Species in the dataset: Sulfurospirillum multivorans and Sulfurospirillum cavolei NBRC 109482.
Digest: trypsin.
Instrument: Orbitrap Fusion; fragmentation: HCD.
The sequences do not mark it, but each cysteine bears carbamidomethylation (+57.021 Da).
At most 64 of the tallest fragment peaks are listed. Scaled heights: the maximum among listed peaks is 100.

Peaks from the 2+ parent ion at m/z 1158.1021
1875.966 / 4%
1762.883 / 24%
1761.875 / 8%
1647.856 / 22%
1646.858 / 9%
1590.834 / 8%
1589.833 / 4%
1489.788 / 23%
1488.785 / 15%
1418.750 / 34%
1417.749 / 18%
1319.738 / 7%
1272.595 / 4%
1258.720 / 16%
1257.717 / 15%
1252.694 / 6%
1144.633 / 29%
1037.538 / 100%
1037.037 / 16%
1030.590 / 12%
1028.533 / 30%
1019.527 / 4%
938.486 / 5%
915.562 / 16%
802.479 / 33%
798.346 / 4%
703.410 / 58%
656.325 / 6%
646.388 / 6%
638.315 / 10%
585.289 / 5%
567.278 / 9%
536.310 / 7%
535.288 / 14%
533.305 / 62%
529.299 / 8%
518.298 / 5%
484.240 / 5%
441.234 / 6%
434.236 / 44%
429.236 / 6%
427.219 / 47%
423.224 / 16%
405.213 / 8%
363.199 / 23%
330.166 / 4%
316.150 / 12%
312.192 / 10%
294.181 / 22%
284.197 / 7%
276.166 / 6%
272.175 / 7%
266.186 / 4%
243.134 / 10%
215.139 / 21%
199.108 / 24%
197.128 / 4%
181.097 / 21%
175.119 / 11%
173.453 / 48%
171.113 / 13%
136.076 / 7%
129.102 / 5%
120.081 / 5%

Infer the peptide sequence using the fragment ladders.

A neutral mass of 2314.190 Da follows from the precursor at m/z 1158.1021 with charge 2+.

y series read C-terminus first; origin at water plus a proton (19.018):
y1 175.119: +156.101 = R
y2 276.166: +101.047 = T
y3 363.199: +87.033 = S
y4 434.236: +71.037 = A
y5 533.305: +99.069 = V
y6 646.388: +113.083 = L/I
y7 703.410: +57.022 = G
y8 802.479: +99.069 = V
y9 915.562: +113.083 = L/I
y10 1030.590: +115.028 = D
y11 1144.633: +114.043 = N
y12 1257.717: +113.084 = L/I
y13 1417.749: +160.032 = C(+57.02)
y14 1488.785: +71.036 = A
y15 1589.833: +101.048 = T
y16 1646.858: +57.025 = G
y17 1761.875: +115.017 = D
From the last y ion to the whole peptide (MH+): 553.32 = an open gap

b ladder, read from the N-terminal end, beginning with a proton (1.007):
b2 243.134: +242.127 = a gap that may be E + L/I, or K + N (this step gives no order)
b4 441.234: +198.100 = a gap that may be P + T (this step gives no order)

b 441.234 plus y 1761.875 differs from the neutral mass plus two protons by 113.10 = L/I

Reading, N- to C-terminus: [gap 242.127][gap 198.100]LDGTACLNDLVGLVASTR (unresolved stretches are given as masses). Any L could be I.

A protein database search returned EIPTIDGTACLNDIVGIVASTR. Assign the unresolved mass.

EI weighs 242.127, for the gap of 242.127.
PT weighs 198.100, for the gap of 198.100.
Its calculated mass is 2314.184 Da, and the precursor gives 2314.190.

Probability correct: 0.99
Ion assignments:
int GI: 171.113
y1: 175.119
int PT-H2O: 181.097
int PT: 199.108
a2: 215.139
b2: 243.134
y2: 276.166
int IVA: 284.197
a3: 312.192
int TID: 330.166
y3: 363.199
b4-H2O: 423.224
int PTID: 427.219
y4: 434.236
b4: 441.234
int PTIDG: 484.240
y5: 533.305
b5-H2O: 536.310
int PTIDGT: 585.289
y6: 646.388
y7: 703.410
y8: 802.479
y9: 915.562
y20-NH3^2+: 1028.533
y10: 1030.590
y20^2+: 1037.037
y11: 1144.633
y12: 1257.717
y12 M+1: 1258.720
y13: 1417.749
y14: 1488.785
y14 M+1: 1489.788
y15: 1589.833
y15 M+1: 1590.834
y16: 1646.858
y17: 1761.875